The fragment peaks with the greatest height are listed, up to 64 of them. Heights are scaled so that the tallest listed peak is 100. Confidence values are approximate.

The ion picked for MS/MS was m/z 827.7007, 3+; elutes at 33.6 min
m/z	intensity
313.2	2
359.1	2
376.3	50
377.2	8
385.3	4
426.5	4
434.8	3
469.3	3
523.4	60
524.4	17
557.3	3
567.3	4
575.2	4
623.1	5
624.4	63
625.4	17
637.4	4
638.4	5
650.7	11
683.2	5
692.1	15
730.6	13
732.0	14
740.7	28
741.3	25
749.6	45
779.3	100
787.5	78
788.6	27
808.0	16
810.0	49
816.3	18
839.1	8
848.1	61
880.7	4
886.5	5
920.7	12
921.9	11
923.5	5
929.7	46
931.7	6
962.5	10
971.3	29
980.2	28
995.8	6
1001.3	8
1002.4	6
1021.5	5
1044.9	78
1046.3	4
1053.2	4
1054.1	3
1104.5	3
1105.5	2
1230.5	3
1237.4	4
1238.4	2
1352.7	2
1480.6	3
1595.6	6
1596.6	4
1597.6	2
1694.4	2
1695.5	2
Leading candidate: [TMT6plex]-GS[Phospho]LTGS[Phospho]ETDNEDVYTFK[TMT6plex]
Probability correct: 50%
Also possible: [TMT6plex]-GS[Phospho]LT[Phospho]GSETDNEDVYTFK[TMT6plex], probability 45%
Protein: GRB2-associated-binding protein 2 (GAB2, Q9UQC2)
Peak labels (best match): {"b16-18^2": 1044.9, "y4": 787.5, "y3": 624.4, "b13^2": 848.1, "y2": 523.4, "y1": 376.3, "b14^2": 929.7, "b12-98^2": 749.6, "b11^2": 740.7, "b15^2": 980.2, "y4+i": 788.6, "y2+i": 524.4, "y3+i": 625.4, "b11-98^2": 692.1, "b11-18^2": 732.0, "b14-18^2": 920.7, "b13-18^2": 839.1, "y1+i": 377.2, "b12": 1595.6, "y5": 886.5, "y8^2": 623.1, "b7": 1021.5, "b7-98": 923.5, "b14-98^2": 880.7, "b9": 1237.4, "b3": 567.3, "b3-98": 469.3, "b8-18": 1104.5, "b11": 1480.6, "b9+i": 1238.4}

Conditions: Sample organism: Homo sapiens. Sample conditions: strain: ALL-5 primary acute lymphoblastic leukemia cells; material: cells (G1 phase, elutriated); health: acute lymphoblastic leukemia; medium: Iscove's Modified Dulbecco's Medium with supplements; extract: phosphopeptide enriched (TiO2 and Fe-NTA). The proteins were cleaved with trypsin. Spectra were acquired on Orbitrap Fusion Lumos. The fragment scans are low resolution (about ±0.5 m/z).